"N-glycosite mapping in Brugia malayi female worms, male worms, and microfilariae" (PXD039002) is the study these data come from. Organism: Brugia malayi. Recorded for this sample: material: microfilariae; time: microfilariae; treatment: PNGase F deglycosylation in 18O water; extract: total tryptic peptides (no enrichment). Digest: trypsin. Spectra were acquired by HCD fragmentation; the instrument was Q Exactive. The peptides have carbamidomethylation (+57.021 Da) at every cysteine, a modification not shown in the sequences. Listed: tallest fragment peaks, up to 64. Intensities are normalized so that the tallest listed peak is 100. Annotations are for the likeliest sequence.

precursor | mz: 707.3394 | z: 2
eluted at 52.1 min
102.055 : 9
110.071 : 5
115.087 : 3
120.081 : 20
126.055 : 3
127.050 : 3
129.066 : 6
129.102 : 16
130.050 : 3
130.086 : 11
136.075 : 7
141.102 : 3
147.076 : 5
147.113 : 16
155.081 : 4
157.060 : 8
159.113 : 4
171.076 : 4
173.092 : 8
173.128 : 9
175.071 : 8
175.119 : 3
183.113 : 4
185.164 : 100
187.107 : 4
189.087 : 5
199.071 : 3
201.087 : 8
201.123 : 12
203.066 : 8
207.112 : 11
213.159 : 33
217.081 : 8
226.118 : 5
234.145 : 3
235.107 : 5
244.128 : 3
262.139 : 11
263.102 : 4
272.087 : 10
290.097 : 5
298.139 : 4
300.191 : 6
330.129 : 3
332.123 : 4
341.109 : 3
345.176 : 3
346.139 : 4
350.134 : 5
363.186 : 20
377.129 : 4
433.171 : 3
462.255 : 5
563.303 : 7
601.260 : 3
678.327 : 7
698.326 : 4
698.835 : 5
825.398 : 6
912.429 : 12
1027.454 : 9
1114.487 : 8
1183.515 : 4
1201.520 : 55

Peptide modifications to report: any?
Negative.

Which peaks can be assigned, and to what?
147.113,y1 +K
262.139,y2 +D
363.186,y3 +T
462.255,y4 +V
563.303,y5 +T
678.327,y6 +D
825.398,y7 +F
912.429,y8 +S
1027.454,y9 +D
1114.487,y10 +S
1201.520,y11 +S
601.260,y11++
213.159,b2 +LV
300.191,b3 +S
129.102,y1-H2O
130.086,y1-NH3
244.128,y2-H2O
345.176,y3-H2O
1183.515,y11-H2O
185.164,a2
147.076,internal SS-CO
157.060,internal SS-H2O
159.113,internal VS-CO
173.128,internal TV-CO
175.071,internal SS
183.113,internal TV-H2O
187.107,internal VS
189.087,internal DT-CO
199.071,internal DT-H2O
201.123,internal TV
203.066,internal SD
207.112,internal SF-CO
217.081,internal DT
235.107,internal SF
263.102,internal FD
272.087,internal SSD-H2O
290.097,internal SSD
332.123,internal DSF-H2O
350.134,internal DSF
377.129,internal SSDS
120.081,imm F

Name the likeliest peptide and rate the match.
LVSSDSFDTVTDK
Confidence: high, 99%
Competing matches: none in contention

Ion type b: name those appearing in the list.
b2 and b3.

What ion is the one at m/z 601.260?
Peak m/z 601.260 -> y11++: the last 11 residues (SSDSFDTVTDK), charge 2+.

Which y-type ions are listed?
y1, y2, y3, y4, y5, y6, y7, y8, y9, y10 and y11.